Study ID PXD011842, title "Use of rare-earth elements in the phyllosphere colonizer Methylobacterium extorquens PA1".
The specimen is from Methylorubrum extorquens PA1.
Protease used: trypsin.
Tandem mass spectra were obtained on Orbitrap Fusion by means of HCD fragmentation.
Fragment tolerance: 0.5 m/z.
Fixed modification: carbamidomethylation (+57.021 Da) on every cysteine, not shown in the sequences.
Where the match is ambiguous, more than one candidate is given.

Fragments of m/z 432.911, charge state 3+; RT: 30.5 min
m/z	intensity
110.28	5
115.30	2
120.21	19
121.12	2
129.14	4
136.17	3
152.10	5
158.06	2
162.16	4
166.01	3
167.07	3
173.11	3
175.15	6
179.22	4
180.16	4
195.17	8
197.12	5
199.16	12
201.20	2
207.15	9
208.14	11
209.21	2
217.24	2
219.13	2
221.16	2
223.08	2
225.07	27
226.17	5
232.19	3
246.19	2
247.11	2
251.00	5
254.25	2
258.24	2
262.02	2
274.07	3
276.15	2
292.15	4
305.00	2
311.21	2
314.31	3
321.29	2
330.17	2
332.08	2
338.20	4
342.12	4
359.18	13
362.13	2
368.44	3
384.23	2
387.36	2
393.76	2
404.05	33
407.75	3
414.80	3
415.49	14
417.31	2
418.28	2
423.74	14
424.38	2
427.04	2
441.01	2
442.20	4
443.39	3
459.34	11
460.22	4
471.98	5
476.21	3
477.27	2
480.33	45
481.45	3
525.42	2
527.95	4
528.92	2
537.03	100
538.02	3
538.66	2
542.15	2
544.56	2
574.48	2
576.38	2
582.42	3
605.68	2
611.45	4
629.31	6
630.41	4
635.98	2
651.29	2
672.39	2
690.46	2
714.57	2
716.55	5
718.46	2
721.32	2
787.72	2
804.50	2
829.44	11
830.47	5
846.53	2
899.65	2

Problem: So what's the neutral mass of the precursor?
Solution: 1295.711 Da, obtained as 3 × (m/z − 1.00728).

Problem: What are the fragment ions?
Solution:
- y1, 175.15
- a2, 197.12
- b2-H2O, 207.15
- b2, 225.07
- y2, 262.02
- b3, 338.20
- y3, 359.18
- y10^3, 404.05
- y7^2, 423.74
- y8^2, 480.33
- y9^2, 537.03
- y7-NH3, 829.44
- y7-NH3 iso1, 830.47

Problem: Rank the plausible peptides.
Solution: SHLISMLRPSR (0.99)

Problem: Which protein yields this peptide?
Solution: Ubiquinone/menaquinone biosynthesis C-methyltransferase UbiE (ubiE, A0AAX3WED8), residues 59 to 69.

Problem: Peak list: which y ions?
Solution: y1, y2, y3, y7, y8, y9 and y10.

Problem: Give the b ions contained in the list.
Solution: b2 and b3.

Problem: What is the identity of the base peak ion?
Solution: The ion y9^2 accounts for m/z 537.03: the last 9 residues (LISMLRPSR), charge 2+.